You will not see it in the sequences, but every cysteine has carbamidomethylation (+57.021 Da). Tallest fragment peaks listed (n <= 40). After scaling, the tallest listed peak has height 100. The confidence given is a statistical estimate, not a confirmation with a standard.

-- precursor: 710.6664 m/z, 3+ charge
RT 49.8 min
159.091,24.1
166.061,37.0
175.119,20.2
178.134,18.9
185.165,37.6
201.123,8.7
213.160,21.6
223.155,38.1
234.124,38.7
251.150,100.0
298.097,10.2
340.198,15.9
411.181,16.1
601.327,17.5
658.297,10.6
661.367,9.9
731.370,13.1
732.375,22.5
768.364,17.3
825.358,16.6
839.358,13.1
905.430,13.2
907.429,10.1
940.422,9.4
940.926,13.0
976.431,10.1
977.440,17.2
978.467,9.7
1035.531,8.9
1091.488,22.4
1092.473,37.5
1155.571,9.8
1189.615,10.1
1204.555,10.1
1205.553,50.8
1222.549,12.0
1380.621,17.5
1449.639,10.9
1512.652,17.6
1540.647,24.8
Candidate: LHCAGRPLSYWMTGCHLA - highly likely, 90%
Monoisotopic mass: 2128.9757 Da | Mass error: +0.8 ppm | Intensity explained: 29% | Backbone bonds with an ion: 5 of 17 | From protein: Lysozyme like 6 (LYZL6, A0AC11CMI5) | Protein's organism: Ovis aries | Observed mass: 2128.977 Da
Ion assignments: {"340.198": "y3", "658.297": "y6", "940.422": "y16++", "251.150": "b2", "411.181": "b3", "1155.571": "b10", "223.155": "a2", "159.091": "imm W", "940.926": "y16++ iso1"}

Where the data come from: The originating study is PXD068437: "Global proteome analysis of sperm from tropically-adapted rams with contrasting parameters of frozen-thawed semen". Biological source: Ovis aries. Recorded for this sample: strain: hair sheep. The digest was prepared with trypsin. The data come from Q Exactive Plus.